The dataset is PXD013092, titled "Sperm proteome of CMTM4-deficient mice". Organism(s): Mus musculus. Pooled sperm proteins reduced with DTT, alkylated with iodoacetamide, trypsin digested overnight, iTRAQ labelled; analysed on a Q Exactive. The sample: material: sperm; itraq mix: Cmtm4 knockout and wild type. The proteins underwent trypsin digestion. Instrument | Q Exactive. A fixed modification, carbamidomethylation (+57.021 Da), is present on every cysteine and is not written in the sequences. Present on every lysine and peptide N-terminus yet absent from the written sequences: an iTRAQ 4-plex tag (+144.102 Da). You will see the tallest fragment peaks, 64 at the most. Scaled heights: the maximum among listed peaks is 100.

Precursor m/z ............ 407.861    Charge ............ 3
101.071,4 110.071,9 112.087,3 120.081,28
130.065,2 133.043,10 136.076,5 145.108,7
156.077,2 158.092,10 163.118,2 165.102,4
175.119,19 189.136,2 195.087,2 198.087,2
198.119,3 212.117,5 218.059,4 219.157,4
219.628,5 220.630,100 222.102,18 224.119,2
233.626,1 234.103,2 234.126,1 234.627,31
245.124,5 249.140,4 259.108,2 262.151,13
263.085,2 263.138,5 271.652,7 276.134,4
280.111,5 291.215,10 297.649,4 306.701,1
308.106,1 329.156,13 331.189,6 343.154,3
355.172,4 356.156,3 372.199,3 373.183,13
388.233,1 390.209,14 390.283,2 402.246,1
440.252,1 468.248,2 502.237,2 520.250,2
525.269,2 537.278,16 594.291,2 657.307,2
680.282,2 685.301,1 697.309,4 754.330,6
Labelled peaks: y1 175.119 | y2 262.151 | y3 390.209 | y4 537.278 | y5 697.309 | y6 754.330 | b1 331.189 | b2 468.248 | b2++ 234.627 | b3 525.269 | b3++ 263.138 | b4 685.301 | b4++ 343.154 | y1-NH3 158.092 | y2-NH3 245.124 | y3-H2O 372.199 | y3-NH3 373.183 | y4-NH3 520.250 | y5-NH3 680.282 | a2 440.252 | a4 657.307 | int HG 195.087 | int GC 218.059 | int FQ 276.134 | int CF-CO 280.111 | int CF 308.106 | immonium Q 101.071 | immonium H 110.071 | immonium R-NH3 112.087 | immonium F 120.081 | immonium C(cam) 133.043 | intact tag 145.108
Interpretation: WHGCFQSR (confidence 0.99)
Modifications: only the fixed ones; Calculated mass: 1220.5631 Da; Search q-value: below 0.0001; Species: Mus musculus; Observed mass: 1220.561 Da; Stretches of unproven order: none